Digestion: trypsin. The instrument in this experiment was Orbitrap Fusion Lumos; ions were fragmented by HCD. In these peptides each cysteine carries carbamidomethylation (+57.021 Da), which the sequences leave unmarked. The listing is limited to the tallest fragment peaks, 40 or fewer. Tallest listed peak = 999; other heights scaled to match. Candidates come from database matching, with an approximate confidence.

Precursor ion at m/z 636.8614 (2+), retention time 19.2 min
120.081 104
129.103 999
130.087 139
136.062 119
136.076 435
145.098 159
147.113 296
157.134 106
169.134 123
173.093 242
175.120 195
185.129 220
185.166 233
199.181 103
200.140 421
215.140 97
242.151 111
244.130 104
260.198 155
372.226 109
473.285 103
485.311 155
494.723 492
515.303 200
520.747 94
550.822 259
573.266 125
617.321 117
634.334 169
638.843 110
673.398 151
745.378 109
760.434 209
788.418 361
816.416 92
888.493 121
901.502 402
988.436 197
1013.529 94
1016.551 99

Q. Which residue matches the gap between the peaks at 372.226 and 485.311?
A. Measured gap 113.085 versus residue mass 113.084: a match to leucine or isoleucine (L/I).

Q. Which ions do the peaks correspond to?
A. 147.11 = y1 +K, 260.20 = y2 +L, 673.40 = y7, 788.42 = y8 +D, 901.50 = y9 +I, 515.30 = y10 2+ +K, 550.82 = y11 2+ +A, 173.09 = b2 +TA, 244.13 = b3 +A, 372.23 = b4 +K, 485.31 = b5 +I, 1013.53 = b11, 129.10 = y1-H2O, 130.09 = y1-NH3, 145.10 = a2

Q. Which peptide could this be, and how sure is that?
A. TAAKIDEAAAALK
Match confidence: almost certain

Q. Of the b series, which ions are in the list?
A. b2, b3, b4, b5 and b11.

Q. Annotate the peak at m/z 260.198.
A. Assignment for m/z 260.198: y2, i.e. the last 2 residues (LK), charge 1+.

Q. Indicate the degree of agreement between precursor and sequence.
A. The m/z calculates to 636.8615, so the error is -0.2 ppm.